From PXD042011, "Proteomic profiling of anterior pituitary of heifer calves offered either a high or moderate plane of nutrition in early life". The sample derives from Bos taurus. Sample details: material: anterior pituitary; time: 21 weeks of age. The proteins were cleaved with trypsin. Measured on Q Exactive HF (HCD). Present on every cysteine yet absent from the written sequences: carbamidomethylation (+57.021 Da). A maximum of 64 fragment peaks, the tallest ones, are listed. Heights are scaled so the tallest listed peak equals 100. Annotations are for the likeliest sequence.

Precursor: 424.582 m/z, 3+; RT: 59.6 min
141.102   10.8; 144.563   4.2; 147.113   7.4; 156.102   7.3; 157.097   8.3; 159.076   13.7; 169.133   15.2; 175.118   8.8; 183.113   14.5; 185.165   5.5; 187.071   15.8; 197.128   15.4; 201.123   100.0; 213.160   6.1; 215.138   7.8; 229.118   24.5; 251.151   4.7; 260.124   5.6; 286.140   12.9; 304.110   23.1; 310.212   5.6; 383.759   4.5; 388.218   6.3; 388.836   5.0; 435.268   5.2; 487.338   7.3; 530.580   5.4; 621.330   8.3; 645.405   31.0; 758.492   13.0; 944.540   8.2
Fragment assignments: 147.113 y1 +K; 487.338 y4 +AIR; 645.405 y6 +GT; 758.492 y7 +L; 944.540 y9 +GE; 229.118 b2 +DL; 435.268 y8-H2O++; 201.123 a2; 157.097 VG internal; 159.076 GT internal; 185.165 LV-CO internal; 187.071 GE internal; 213.160 LV internal; 286.140 VGE internal
Peptide candidates:
  DLVGELGTAIRK, very strong
Mods: none
Chemical formula: C55H98N16O18
Monoisotopic mass: 1270.7245 Da
Intensity explained: 63%
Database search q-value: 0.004
Measured neutral mass: 1270.724 Da
Order not shown by the fragments: D1-L2, G4-E5, G7-T8, A9-R11